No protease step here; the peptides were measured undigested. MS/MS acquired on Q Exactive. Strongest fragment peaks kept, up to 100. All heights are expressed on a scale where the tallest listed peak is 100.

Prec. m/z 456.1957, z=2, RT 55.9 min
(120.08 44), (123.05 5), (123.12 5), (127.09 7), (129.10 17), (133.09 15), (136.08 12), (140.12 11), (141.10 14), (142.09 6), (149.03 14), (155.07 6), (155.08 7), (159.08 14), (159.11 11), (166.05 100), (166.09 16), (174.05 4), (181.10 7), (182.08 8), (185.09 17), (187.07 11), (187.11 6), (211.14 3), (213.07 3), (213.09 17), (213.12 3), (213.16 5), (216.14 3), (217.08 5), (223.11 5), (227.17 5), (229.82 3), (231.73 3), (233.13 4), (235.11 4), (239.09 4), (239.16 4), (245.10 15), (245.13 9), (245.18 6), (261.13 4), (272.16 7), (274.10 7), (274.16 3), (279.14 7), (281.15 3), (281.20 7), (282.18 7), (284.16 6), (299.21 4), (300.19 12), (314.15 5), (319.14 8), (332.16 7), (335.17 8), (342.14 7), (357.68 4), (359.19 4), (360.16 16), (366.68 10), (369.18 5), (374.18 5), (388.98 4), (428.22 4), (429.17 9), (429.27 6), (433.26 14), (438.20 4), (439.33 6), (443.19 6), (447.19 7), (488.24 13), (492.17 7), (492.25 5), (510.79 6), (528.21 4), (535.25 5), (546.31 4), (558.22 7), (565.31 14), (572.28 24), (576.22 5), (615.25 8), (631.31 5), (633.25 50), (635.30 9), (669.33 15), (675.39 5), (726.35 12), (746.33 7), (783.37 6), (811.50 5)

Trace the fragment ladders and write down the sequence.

From precursor m/z 456.1957 and charge 2+, the neutral mass comes to 910.377 Da.

b series, read from the N-terminus, starting from a proton (1.007):
b2 213.09: +212.08 = a gap that fits D + P (order open)
b3 360.16: +147.07 = F
b4 447.19: +87.03 = S
b5 576.22: +129.03 = E
b6 633.25: +57.03 = G
b7 746.33: +113.08 = L/I
How far from the last b ion to MH+ minus water? 147.04 = M(+15.99)

So far the sequence reads (212.08 Da)FSEGLM[Oxidation], with masses in place of the unread parts. Leu and Ile weigh the same, so both are written L.

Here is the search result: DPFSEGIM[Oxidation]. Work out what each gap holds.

- DP: calculated 212.080, observed 212.08
Peptide mass: 910.374 Da (calculated).

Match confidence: 99%
Ion assignments: imm. F 120.08, y1 166.05, a2 185.09, b2 213.09, y2-H2O 261.13, y3-CH4SO 272.16, int SEG 274.10, y2 279.14, a3 332.16, b3-H2O 342.14, b3 360.16, b4-H2O 429.17, b4 447.19, y5-CH4SO 488.24, b5-H2O 558.22, b5 576.22, b6-H2O 615.25, int PFSEGI 631.31, b6 633.25, b7 746.33